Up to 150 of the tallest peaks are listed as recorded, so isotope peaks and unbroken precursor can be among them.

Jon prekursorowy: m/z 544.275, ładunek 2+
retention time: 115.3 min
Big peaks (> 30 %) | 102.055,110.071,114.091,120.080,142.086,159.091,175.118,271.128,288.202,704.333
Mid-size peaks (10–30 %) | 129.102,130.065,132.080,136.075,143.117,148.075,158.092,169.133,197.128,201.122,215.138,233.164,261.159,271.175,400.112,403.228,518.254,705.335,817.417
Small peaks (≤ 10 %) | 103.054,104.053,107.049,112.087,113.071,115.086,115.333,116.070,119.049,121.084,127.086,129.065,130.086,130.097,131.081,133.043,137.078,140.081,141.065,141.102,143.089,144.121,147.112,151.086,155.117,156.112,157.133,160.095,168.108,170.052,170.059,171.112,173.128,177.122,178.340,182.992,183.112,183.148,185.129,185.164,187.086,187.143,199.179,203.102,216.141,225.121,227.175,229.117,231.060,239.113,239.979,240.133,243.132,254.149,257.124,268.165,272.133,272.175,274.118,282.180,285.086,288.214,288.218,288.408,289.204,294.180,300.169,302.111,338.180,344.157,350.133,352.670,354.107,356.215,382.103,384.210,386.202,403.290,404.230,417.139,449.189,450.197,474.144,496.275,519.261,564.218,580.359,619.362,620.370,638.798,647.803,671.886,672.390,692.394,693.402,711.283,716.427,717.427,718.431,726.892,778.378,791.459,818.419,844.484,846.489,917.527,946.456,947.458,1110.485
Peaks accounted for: 175.118 = y1 | 288.202 = y2 | 403.228 = y3 | 518.254 = y4 | 704.333 = y5 | 352.670 = y5(2+) | 817.417 = y6 | 946.456 = y7 | 142.086 = b1 | 271.128 = b2 | 384.210 = b3 | 158.092 = y1-NH3 | 271.175 = y2-NH3 | 386.202 = y3-NH3 | 344.157 = y5-NH3(2+) | 114.091 = a1 | 243.132 = a2 | 356.215 = a3 | 201.122 = internal-DL-CO | 229.117 = internal-DL | 231.060 = internal-DD | 272.175 = internal-IW-CO | 274.118 = internal-WD-CO | 300.169 = internal-IW | 302.111 = internal-WD | 417.139 = internal-WDD | 102.055 = E immonium | 112.087 = R-NH3 immonium | 159.091 = W immonium | 143.089 = b1 iso1 | 160.095 = W immonium iso1 | 272.133 = b2 iso1 | 404.230 = y3 iso1 | 519.261 = y4 iso1 | 705.335 = y5 iso1 | 818.419 = y6 iso1 | 947.458 = y7 iso1
Candidates, best first:
* [+42.0106]-VEIWDDLR: 99%
Chemical formula: C49H74N12O16
Monoisotopic mass: 1086.5346 Da
Intensity explained: 51%
Bonds covered: 7 of 7
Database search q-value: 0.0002
Protein: Golgi SNAP receptor complex member 1 (Bma-gos-28, A0A4E9F2X5)
Location: 32-39
Organism: Brugia malayi

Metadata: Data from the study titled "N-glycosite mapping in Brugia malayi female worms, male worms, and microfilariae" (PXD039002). Organism: Brugia malayi. Sample details: material: microfilariae; time: microfilariae; treatment: PNGase F deglycosylation in 18O water; extract: total tryptic peptides (no enrichment). For digestion, trypsin was used. Fragmentation: HCD; instrument: Q Exactive.